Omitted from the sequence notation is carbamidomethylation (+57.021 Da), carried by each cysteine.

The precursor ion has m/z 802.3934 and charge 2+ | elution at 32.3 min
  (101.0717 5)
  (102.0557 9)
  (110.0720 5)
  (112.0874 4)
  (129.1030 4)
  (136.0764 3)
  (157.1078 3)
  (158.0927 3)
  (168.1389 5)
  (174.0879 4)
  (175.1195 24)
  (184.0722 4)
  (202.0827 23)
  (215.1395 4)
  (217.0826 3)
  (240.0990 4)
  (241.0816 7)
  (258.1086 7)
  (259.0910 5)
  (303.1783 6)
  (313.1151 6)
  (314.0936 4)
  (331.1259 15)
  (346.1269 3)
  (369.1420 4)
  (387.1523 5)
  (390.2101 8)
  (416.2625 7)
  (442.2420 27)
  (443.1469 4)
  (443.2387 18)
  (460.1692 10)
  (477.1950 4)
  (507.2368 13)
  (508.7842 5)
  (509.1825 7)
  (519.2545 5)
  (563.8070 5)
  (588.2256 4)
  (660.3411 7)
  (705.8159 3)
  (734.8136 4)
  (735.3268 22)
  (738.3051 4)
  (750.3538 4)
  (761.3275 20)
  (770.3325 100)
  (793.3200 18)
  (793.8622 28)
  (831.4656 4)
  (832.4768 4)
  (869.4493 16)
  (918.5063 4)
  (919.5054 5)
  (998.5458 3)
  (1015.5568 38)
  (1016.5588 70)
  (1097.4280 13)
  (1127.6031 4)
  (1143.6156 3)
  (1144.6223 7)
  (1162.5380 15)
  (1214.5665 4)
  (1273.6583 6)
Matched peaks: 175.1195 is y1, 303.1783 is y2, 390.2101 is y3, 519.2545 is y4, 735.3268 is y6, 1162.5380 is y10, 442.2420 is b4, 869.4493 is b8, 1214.5665 is b11, 157.1078 is y1-H2O, 158.0927 is y1-NH3, 346.1269 is int SEE, 101.0717 is imm(Q), 102.0557 is imm(E), 112.0874 is imm(R-NH3)
Candidates:
- RLGDLQADSEESQR: highly likely, 90%
Molecular formula: C63H106N22O27
Theoretical neutral mass: 1602.7598 Da
Precursor mass error: +7.8 ppm
Cleavages seen: 6 of 13
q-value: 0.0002
Measured neutral mass: 1602.772 Da
Order taken from the database: R1-D4, L5-D8, S9-E10
Likely co-fragmented peptide: NSEEQPSGGTTVLQR [z=2] - 202.0827 is b2, 331.1259 is b3, 416.2625 is y3, 460.1692 is b4, 588.2256 is b5, 831.4656 is y8, 918.5063 is y9, 1015.5568 is y10, 1143.6156 is y11

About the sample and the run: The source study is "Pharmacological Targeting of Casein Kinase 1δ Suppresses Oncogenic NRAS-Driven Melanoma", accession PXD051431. Sample source (organism): Homo sapiens. The study asks how oncogenic NRAS Q61 mutants are stabilised in melanoma and identifies CK1δ and the deubiquitinase USP46 as regulators. Tandem affinity purification coupled to mass spectrometry was used to find interactors of FLAG-S-tagged NRAS Q61R and USP46, compared with an empty vector control, in melanoma cells. For digestion, trypsin was used. Data were collected with HCD fragmentation on Q Exactive.